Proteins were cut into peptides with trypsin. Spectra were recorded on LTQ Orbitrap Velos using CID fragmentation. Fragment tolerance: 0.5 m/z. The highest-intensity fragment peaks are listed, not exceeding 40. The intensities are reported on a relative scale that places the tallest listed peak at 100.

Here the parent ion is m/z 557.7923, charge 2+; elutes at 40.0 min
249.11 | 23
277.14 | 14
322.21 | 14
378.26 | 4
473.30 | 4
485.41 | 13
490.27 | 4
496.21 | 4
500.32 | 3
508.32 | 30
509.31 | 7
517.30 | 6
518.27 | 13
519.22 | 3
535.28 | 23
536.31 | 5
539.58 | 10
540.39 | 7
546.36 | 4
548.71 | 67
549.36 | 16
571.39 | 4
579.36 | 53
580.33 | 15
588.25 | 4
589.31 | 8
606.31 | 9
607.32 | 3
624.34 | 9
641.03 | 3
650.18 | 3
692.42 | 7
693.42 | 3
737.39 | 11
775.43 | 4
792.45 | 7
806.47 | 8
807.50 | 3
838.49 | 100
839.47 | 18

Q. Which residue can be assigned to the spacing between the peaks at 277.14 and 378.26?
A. gap=101.12; residue=threonine (T); residue mass=101.05

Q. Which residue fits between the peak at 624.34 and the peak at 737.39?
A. With a residue mass of 113.08, leucine or isoleucine (L/I) matches the gap of 113.05.

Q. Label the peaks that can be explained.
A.
y4	496.21
y5 +Q	624.34
y6 +L	737.39
y7 +T	838.49
b2 +YI	277.14
b3 +T	378.26
y5-H2O	606.31
b4-H2O	473.30
a2	249.11
p-H2O++	548.71
y7 M+1	839.47

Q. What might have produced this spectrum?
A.
  YITLQDAYK (very strong)